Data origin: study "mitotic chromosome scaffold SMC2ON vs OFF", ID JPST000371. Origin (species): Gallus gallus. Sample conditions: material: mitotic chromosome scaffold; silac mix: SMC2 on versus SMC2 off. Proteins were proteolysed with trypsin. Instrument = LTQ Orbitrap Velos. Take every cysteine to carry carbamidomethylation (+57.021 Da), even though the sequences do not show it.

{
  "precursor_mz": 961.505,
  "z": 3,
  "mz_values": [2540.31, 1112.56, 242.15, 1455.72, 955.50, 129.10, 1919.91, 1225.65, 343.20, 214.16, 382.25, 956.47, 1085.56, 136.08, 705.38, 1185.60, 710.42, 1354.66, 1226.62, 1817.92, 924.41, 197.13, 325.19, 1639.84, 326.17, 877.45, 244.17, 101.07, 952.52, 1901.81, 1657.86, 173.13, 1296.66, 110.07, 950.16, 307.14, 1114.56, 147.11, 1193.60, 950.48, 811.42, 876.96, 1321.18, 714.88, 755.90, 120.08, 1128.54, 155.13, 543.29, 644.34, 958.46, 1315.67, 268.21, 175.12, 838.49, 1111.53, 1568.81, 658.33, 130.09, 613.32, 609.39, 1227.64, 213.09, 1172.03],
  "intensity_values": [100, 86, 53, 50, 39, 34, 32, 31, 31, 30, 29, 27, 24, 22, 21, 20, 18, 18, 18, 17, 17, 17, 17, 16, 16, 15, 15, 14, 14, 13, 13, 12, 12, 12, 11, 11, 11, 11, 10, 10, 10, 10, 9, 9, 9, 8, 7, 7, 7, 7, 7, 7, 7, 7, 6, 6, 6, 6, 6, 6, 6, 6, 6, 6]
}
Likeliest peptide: QLTPGK[+8.0142]SEK[+8.0142]EEALTEICNQTNINLK[+8.0142] - 99%
PTMs: a heavy SILAC label on K6, a heavy SILAC label on K9 and a heavy SILAC label on K25
Cleavages seen: 15 of 24
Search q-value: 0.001
Protein match: Marker of proliferation Ki-67 (MKI67, A0A8V0XI12)
Location: 455-479
Taxon: Gallus gallus
Order not shown by the fragments: Q1-L2, P4-E11, N21-I22
Identified fragments: 155.13 = y1 | 268.21 = y2 | 382.25 = y3 | 609.39 = y5 | 710.42 = y6 | 838.49 = y7 | 952.52 = y8 | 1112.56 = y9 | 1225.65 = y10 | 613.32 = y10 2+ | 1354.66 = y11 | 1455.72 = y12 | 1568.81 = y13 | 1639.84 = y14 | 2540.31 = y22 | 1321.18 = y23 2+ | 242.15 = b2 | 343.20 = b3 | 1657.86 = b15 | 811.42 = y14-H2O 2+ | 325.19 = b3-H2O | 326.17 = b3-NH3 | 1226.62 = b11-NH3 | 1296.66 = b12-H2O | 705.38 = b13-H2O 2+ | 755.90 = b14-H2O 2+ | 876.96 = b16-H2O 2+ | 877.45 = b16-NH3 2+ | 1128.54 = b20-H2O 2+ | 1185.60 = b21-H2O 2+ | 101.07 = a1 | 214.16 = a2 | 955.50 = precursor-H2O 3+